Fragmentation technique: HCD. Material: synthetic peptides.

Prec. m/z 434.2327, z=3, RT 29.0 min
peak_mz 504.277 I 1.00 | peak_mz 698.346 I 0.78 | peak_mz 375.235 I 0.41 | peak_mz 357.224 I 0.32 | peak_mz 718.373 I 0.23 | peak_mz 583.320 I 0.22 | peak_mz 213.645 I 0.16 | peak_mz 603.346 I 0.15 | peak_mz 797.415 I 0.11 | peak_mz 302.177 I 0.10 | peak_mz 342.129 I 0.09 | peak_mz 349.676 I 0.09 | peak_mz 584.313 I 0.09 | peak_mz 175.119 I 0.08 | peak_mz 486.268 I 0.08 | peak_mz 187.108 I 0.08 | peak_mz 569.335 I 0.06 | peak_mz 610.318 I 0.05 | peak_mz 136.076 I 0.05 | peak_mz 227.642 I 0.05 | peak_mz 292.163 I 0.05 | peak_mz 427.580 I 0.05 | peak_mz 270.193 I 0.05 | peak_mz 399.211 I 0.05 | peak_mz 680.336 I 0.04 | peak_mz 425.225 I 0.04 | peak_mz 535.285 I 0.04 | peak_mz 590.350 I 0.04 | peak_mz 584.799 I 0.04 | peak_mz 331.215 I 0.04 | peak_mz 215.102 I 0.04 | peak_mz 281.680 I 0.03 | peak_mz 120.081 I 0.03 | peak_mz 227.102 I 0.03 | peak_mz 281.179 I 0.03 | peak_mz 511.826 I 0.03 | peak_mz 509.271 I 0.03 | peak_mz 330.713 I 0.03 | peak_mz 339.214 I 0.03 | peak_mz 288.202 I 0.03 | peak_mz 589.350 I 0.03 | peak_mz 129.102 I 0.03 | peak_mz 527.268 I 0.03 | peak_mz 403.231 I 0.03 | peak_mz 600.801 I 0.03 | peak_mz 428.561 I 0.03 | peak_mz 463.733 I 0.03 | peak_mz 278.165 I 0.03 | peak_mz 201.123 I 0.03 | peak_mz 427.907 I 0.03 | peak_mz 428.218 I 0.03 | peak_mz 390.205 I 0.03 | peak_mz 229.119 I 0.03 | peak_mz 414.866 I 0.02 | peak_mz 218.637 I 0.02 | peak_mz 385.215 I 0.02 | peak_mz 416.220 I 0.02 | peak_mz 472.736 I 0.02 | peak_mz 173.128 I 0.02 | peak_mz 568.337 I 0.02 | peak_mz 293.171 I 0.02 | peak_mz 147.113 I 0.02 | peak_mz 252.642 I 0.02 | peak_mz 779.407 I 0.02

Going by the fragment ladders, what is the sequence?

Precursor neutral mass is 1299.676 Da (m/z 434.2327, charge state 3+).

y ladder from the C-terminus, baseline water + proton = 19.018:
y1 175.119: +156.101 = R
y2 288.202: +113.083 = L/I
y3 375.235: +87.033 = S
y4 504.277: +129.042 = E
y5 603.346: +99.069 = V
y6 718.373: +115.027 = D
Going from the last y ion to the whole peptide (MH+): 582.31 = unidentified residues

Starting from a proton (1.007), the b series reads from the N-terminus:
b2 270.193: +269.186 = perhaps L/I + R (order unknown)
b3 357.224: +87.031 = S
b5 583.320: +226.096 = perhaps E + P (order unknown)
b6 698.346: +115.026 = D
b7 797.415: +99.069 = V

The steps fix <269.186>S<226.096>DVESLR, where a mass stands for residues that they leave open. Leu and Ile weigh the same, so both are written L.

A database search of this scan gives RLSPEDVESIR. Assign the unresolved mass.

RL accounts for the 269.186 gap (calc. 269.185).
PE accounts for the 226.096 gap (calc. 226.095).
Total: 1299.678 Da calculated, 1299.676 Da from the precursor.

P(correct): 0.99
What each peak is: y4 = 504.277, b6 = 698.346, y3 = 375.235, b3 = 357.224, y6 = 718.373, b5 = 583.320, y5 = 603.346, b7 = 797.415, y5²⁺ = 302.177, internal PED = 342.129, b6²⁺ = 349.676, y1 = 175.119, y4-H2O = 486.268, internal DV-CO = 187.108, b4²⁺ = 227.642, b5²⁺ = 292.163, b2 = 270.193, b7²⁺ = 399.211, b6-H2O = 680.336, internal DV = 215.102, internal PE = 227.102, b3-H2O = 339.214, y2 = 288.202, p-NH3³⁺ = 428.561, b8²⁺ = 463.733, internal LS = 201.123, b7-H2O²⁺ = 390.205, internal VE = 229.119, b4-H2O²⁺ = 218.637, y8²⁺ = 472.736, internal LS-CO = 173.128, y5-H2O²⁺ = 293.171, y4²⁺ = 252.642, b7-H2O = 779.407